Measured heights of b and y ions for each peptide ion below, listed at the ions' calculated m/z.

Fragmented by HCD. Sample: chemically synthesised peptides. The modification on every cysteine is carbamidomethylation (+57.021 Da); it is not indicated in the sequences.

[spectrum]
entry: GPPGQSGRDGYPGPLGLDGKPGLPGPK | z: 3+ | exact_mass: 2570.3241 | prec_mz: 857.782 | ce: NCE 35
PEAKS
398.240 <100%>(y4+) 665.398 <70%>(y7+) 155.081 <45%>(b2+)
1072.481 <35%>(b11+) 1209.132 <32%>(y25++) 850.515 <22%>(y9+)
244.166 <22%>(y2+) 1135.647 <19%>(y12+) 1226.555 <17%>(b13+)
965.541 <16%>(y10+) 301.187 <13%>(y3+) 750.433 <13%>(y16++)
252.134 <10%>(b3+) 568.327 <9%>(y12++) 673.396 <9%>(y14++)
147.113 <7%>(y1+) 1078.625 <7%>(y11+) 1068.066 <6%>(y22++)
613.781 <6%>(b13++) 585.270 <6%>(b12++) 536.744 <6%>(b11++)
1160.606 <5%>(y24++) 909.417 <5%>(b10+) 662.307 <5%>(b14++)
1499.858 <5%>(y16+) 511.324 <4%>(y5+) 718.849 <4%>(b15++)
1248.731 <4%>(y13+) 309.156 <4%>(b4+) 1402.805 <4%>(y15+)
437.214 <4%>(b5+) 852.396 <4%>(b9+) 1087.553 <3%>(b23++)
747.360 <3%>(b16++) 1002.500 <3%>(b21++) 701.906 <3%>(y15++)
524.246 <2%>(b6+)

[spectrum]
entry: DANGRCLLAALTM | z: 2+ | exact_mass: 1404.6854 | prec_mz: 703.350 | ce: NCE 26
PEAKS
521.759 <100%>(b10++) 251.106 <92%>(y2+) 1042.510 <59%>(b10+)
486.240 <58%>(b9++) 628.824 <54%>(b12++) 1155.594 <49%>(b11+)
971.473 <27%>(b9+) 578.301 <25%>(b11++) 900.436 <20%>(b8+)
150.058 <15%>(y1+) 364.190 <14%>(y3+) 450.721 <7%>(b8++)
787.352 <7%>(b7+) 506.264 <5%>(y5+) 435.227 <5%>(y4+)
1256.642 <2%>(b12+) 514.237 <2%>(b5+) 619.348 <2%>(y6+)
187.071 <1%>(b2+) 394.179 <1%>(b7++) 301.114 <1%>(b3+)
1105.586 <1%>(y10+) 674.267 <1%>(b6+)

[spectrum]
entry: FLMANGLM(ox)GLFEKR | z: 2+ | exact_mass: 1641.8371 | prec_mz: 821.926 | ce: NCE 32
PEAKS
261.160 <100%>(b2+) 749.430 <44%>(y6+) 175.119 <41%>(y1+)
1066.571 <34%>(y9+) 896.466 <33%>(y7+) 392.200 <31%>(b3+)
303.214 <26%>(y2+) 1180.614 <23%>(y10+) 579.325 <21%>(y4+)
691.850 <20%>(y12++) 533.789 <14%>(y9++) 1009.550 <9%>(y8+)
1251.651 <9%>(y11+) 626.329 <9%>(y11++) 1382.692 <8%>(y12+)
432.257 <8%>(y3+) 590.811 <7%>(y10++) 1495.776 <5%>(y13+)
463.237 <5%>(b4+) 577.280 <4%>(b5+)

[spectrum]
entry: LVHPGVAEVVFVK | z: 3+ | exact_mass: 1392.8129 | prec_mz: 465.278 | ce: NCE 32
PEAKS
350.219 <100%>(b3+) 393.250 <80%>(y3+) 492.318 <80%>(y4+)
603.361 <72%>(b6+) 591.386 <60%>(y5+) 246.181 <51%>(y2+)
803.441 <47%>(b8+) 674.398 <45%>(b7+) 147.113 <42%>(y1+)
504.293 <40%>(b5+) 720.429 <31%>(y6+) 791.466 <16%>(y7+)
902.509 <10%>(b9+) 252.650 <10%>(b5++) 1044.609 <6%>(y10+)
246.663 <6%>(y4++) 402.224 <5%>(b8++) 337.703 <4%>(b7++)
447.271 <4%>(b4+) 522.808 <4%>(y10++) 213.160 <3%>(b2+)
302.184 <3%>(b6++) 296.197 <2%>(y5++) 947.556 <2%>(y9+)
1001.578 <2%>(b10+) 890.535 <1%>(y8+) 197.128 <1%>(y3++)
640.872 <1%>(y12++) 1148.646 <1%>(b11+) 451.758 <1%>(b9++)

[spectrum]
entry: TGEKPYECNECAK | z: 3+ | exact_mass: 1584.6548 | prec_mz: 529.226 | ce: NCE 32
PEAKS
742.811 <100%>(y12++) 1170.455 <79%>(y9+) 781.297 <76%>(y6+)
159.076 <59%>(b2+) 585.731 <59%>(y9++) 621.266 <58%>(y5+)
649.779 <47%>(y10++) 378.181 <44%>(y3+) 805.373 <39%>(b7+)
676.330 <36%>(b6+) 147.113 <34%>(y1+) 507.223 <29%>(y4+)
714.300 <28%>(y11++) 391.152 <25%>(y6++) 218.150 <18%>(y2+)
910.339 <17%>(y7+) 288.119 <14%>(b3+) 513.267 <13%>(b5+)
403.190 <13%>(b7++) 1073.403 <12%>(y8+) 483.205 <10%>(b8++)

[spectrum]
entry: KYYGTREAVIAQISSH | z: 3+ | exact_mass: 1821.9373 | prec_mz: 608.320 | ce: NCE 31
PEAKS
156.077 <100%>(y1+) 766.397 <77%>(y14++) 847.928 <64%>(y15++)
330.141 <40%>(y3+) 243.109 <38%>(y2+) 642.321 <26%>(y6+)
684.865 <22%>(y13++) 690.867 <19%>(b12++) 443.225 <19%>(y4+)
534.777 <17%>(b9++) 626.838 <16%>(b11++) 591.319 <14%>(b10++)
755.405 <12%>(y7+) 292.166 <11%>(b2+) 571.283 <11%>(y5+)
1068.547 <8%>(b9+) 1252.668 <8%>(b11+) 485.243 <5%>(b8++)
747.409 <5%>(b13++) 1181.631 <4%>(b10+) 1054.553 <3%>(y10+)
455.229 <3%>(b3+) 854.473 <3%>(y8+) 969.479 <3%>(b8+)
790.925 <3%>(b14++) 834.441 <3%>(b15++) 656.354 <2%>(y12++)
378.206 <2%>(y7++) 1380.727 <2%>(b12+) 385.203 <2%>(b6++)
449.725 <2%>(b7++) 321.664 <2%>(y6++) 925.510 <1%>(y9+)
286.145 <1%>(y5++)

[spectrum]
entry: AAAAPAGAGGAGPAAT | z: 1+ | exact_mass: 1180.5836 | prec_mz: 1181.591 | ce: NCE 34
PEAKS
359.193 <100%>(y4+) 214.119 <92%>(b3+) 510.267 <80%>(b7+)
897.442 <76%>(y12+) 285.156 <57%>(b4+) 416.214 <54%>(y5+)
695.347 <45%>(b10+) 581.304 <36%>(b8+) 382.208 <35%>(b5+)
601.294 <23%>(y8+) 766.384 <22%>(b11+) 143.081 <19%>(b2+)
453.246 <18%>(b6+) 823.406 <16%>(b12+) 544.273 <15%>(y7+)
638.326 <15%>(b9+) 729.353 <15%>(y10+) 487.251 <11%>(y6+)
968.480 <9%>(y13+) 991.496 <7%>(b14+) 672.331 <7%>(y9+)
191.103 <6%>(y2+) 920.458 <6%>(b13+) 1062.533 <3%>(b15+)
800.390 <2%>(y11+) 262.140 <2%>(y3+) 120.066 <1%>(y1+)

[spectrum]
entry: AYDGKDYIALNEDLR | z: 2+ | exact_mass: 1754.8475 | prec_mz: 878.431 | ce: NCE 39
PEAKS
288.203 <100%>(y2+) 175.119 <27%>(y1+) 830.437 <23%>(y7+)
1106.584 <15%>(y9+) 1221.611 <14%>(y10+) 943.521 <13%>(y8+)
235.108 <9%>(b2+) 759.400 <8%>(y6+) 403.230 <8%>(y3+)
646.315 <8%>(y5+) 350.135 <7%>(b3+) 650.278 <6%>(b6+)
532.273 <3%>(y4+) 1406.727 <2%>(y12+) 535.251 <2%>(b5+)
1521.754 <2%>(y13+) 1349.706 <1%>(y11+) 407.156 <1%>(b4+)
675.357 <1%>(y11++) 499.235 <1%>(b9++)

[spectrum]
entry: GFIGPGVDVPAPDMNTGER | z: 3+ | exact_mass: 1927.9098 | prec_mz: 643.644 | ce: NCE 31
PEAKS
919.394 <100%>(y8+) 1087.484 <85%>(y10+) 460.201 <67%>(y8++)
205.097 <56%>(b2+) 842.441 <54%>(b9+) 707.314 <45%>(y6+)
822.341 <36%>(y7+) 576.274 <33%>(y5+) 743.372 <29%>(b8+)
318.181 <29%>(b3+) 175.119 <22%>(y1+) 375.203 <19%>(b4+)
544.245 <17%>(y10++) 990.431 <16%>(y9+) 1010.531 <15%>(b11+)
628.345 <15%>(b7+) 462.231 <10%>(y4+) 361.183 <9%>(y3+)
529.277 <8%>(b6+) 1301.579 <8%>(y12+) 729.338 <6%>(y14++)
304.162 <4%>(y2+) 777.865 <4%>(y15++) 1186.552 <3%>(y11+)